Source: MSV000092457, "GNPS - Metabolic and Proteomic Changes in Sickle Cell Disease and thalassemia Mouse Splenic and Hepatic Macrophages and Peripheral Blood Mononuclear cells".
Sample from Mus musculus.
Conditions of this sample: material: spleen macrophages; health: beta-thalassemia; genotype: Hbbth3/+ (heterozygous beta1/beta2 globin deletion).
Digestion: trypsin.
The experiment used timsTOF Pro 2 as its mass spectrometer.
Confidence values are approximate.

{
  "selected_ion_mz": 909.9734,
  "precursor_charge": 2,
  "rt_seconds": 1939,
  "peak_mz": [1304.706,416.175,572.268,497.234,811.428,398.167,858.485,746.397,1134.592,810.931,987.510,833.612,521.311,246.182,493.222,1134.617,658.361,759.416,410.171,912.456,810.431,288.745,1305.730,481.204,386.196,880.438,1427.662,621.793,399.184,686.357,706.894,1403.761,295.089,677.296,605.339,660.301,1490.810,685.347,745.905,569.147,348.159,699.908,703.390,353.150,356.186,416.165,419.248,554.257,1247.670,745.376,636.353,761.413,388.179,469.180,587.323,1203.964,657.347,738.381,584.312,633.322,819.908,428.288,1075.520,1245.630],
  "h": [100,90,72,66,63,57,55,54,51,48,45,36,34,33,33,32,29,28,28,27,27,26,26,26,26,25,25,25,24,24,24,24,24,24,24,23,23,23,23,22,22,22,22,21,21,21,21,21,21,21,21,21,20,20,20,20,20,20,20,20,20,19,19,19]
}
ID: AQESVGIFEVTHQFVK
Chance of being right: 99%
Close rivals: n/a
Modifications: none | Formula: C83H127N21O25 | Theoretical neutral mass: 1817.9312 Da | Bond coverage: 12 of 15 | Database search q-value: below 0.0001 | Source protein: CXXC motif containing zinc binding protein (Czib, Q8BHG2) | Measured neutral mass: 1817.932 Da
Peak annotations:
1304.706	y(11)
416.175	b(4)
572.268	b(6)
497.234	b(5)-H2O
811.428	y(14)(2+) iso2
398.167	b(4)-H2O
858.485	y(7)
1134.592	y(9)
810.931	y(14)(2+) iso1
987.510	y(8)
521.311	y(4)
246.182	y(2)
658.361	y(5)
759.416	y(6)
810.431	y(14)(2+)
1403.761	y(12)
1490.810	y(13)
685.347	b(7)
745.905	y(13)(2+)
554.257	b(6)-H2O
1247.670	y(10)